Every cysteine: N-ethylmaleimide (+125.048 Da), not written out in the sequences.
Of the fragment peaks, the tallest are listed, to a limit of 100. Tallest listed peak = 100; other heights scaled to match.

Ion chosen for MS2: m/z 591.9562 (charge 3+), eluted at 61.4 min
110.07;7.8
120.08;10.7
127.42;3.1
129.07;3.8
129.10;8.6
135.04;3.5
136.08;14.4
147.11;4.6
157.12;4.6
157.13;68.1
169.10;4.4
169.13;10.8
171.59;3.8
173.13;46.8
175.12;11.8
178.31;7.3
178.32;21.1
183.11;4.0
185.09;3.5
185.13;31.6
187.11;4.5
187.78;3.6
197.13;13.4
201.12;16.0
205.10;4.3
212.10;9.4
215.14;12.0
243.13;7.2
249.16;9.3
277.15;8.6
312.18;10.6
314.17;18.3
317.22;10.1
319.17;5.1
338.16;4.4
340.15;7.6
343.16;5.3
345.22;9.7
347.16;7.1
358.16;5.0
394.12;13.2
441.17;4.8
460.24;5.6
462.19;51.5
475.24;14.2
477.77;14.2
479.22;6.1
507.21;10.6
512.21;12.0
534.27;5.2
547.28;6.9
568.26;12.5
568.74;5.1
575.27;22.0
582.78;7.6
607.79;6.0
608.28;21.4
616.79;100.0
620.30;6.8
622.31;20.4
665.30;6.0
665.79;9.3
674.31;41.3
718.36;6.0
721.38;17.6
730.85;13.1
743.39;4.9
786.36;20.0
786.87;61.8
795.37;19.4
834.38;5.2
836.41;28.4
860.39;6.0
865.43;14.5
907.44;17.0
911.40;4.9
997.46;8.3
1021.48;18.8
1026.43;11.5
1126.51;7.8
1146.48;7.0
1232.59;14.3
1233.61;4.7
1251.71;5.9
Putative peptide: ALEIDPNNADVFYHR
Assignment confidence: very strong, 99%
PTMs: none; Mass error: -0.8 ppm; Share of listed intensity explained: 53%; Bonds covered: 13 of 14; Neutral mass: 1772.847 Da; Order taken from the database: A1-L2
Annotated peaks:
mz,ion
616.79,y10++
157.13,a2
674.31,y11++
185.13,b2
836.41,y6
608.28,y10-NH3++
622.31,y4
786.36,y13-H2O++
795.37,y13++
1021.48,y8
314.17,b3
721.38,y5
907.44,y7
136.08,immonium Y
1232.59,y10
475.24,y3
730.85,y12++
568.26,y9++
215.14,internal LE-CO
512.21,internal PNNAD
175.12,y1
120.08,immonium F
312.18,y2
212.10,internal PN
665.79,y11-NH3++
110.07,immonium H
340.15,internal EID-H2O
243.13,internal LE
665.30,y11-H2O++
607.79,y10-H2O++
358.16,internal EID
441.17,internal DPNN

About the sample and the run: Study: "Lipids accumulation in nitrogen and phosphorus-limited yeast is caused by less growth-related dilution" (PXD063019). Species listed for the study: Yarrowia lipolytica and Rhodotorula toruloides. Sample details: strain: IFO0880; material: cells; method: label-free data-dependent acquisition, Orbitrap Fusion Lumos. Protein digestion was performed with trypsin. Fragmented using HCD.